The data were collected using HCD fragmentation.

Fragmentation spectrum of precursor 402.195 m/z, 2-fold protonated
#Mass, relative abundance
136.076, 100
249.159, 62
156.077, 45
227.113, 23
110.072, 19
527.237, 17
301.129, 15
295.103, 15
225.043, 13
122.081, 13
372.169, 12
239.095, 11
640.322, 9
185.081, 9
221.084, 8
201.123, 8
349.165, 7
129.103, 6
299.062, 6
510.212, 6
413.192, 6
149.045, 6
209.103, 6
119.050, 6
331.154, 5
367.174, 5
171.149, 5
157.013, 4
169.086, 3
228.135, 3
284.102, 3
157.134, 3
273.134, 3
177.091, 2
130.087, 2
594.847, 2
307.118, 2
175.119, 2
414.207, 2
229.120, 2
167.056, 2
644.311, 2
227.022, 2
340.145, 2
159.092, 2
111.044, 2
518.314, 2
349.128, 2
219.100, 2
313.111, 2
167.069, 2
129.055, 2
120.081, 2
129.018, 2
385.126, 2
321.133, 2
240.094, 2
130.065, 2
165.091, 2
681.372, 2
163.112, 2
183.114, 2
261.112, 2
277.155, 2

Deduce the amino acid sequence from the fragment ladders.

The precursor ion (m/z 402.195, charge 2+) has a neutral mass of 802.375 Da.

y ladder as read from the C-terminus, with water plus a proton (19.018) as the base:
y1 156.077: +137.059 = H
y2 227.113: +71.036 = A
y3 413.192: +186.079 = W
y4 527.237: +114.045 = N
y5 640.322: +113.085 = L/I
Taking the last y ion from MH+ leaves 163.06 = Y

Spectrum assigned to YLNWAH (calc. 802.376 Da). Note that the steps do not separate L from I.

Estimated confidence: probable
Labelled peaks: y1 = 156.077 | y2 = 227.113 | y3 = 413.192 | y4 = 527.237 | y5 = 640.322 | b2 = 277.155 | y2-H2O = 209.103 | y4-NH3 = 510.212 | a2 = 249.159 | int(LN) = 228.135 | int(NW-CO) = 273.134 | int(NW) = 301.129 | int(NWA) = 372.169 | imm(H) = 110.072 | imm(Y) = 136.076 | imm(W) = 159.092